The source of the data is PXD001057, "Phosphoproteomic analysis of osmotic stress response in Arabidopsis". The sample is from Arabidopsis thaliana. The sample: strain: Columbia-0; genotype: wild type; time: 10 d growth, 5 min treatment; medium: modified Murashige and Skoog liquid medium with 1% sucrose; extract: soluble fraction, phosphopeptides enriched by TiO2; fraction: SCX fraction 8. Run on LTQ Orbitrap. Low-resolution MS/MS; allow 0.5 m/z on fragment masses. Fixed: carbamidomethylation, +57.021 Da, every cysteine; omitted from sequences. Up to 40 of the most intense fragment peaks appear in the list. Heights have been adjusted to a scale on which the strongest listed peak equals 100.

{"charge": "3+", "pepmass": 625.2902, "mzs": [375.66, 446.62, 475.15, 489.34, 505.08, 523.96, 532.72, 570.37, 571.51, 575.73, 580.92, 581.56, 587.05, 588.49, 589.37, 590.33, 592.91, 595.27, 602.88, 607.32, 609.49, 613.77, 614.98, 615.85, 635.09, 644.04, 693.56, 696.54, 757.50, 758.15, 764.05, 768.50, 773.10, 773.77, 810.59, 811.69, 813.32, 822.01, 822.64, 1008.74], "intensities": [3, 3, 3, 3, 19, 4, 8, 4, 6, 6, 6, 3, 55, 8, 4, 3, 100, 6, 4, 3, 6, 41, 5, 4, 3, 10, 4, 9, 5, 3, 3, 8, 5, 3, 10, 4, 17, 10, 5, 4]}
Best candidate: CAEKVPT[Phospho]PTNSYTGIR (0.98)
Modified residues: phosphorylation on T7
Monoisotopic mass: 1872.8441 Da
Precursor error: +2.5 ppm
Bond coverage: 8 of 15
Source protein: Catalase-3 (CAT3, Q42547)
Protein positions: 402-417
Species: Arabidopsis thaliana
Fragment annotation: b4 = 489.34, y9 2+ = 505.08, b9 2+ = 532.72, b5-H2O = 570.37, b5 = 588.49, prec-H3PO4 3+ = 592.91, y5 = 609.49, y11 2+ = 644.04, y12 2+ = 693.56, y6 = 696.54, y13 2+ = 757.50, b7-H3PO4 = 768.50, y14-H3PO4 2+ = 773.10, y7 = 810.59, y7 M+1 = 811.69, y14-H2O 2+ = 813.32, y14 2+ = 822.01, y9 = 1008.74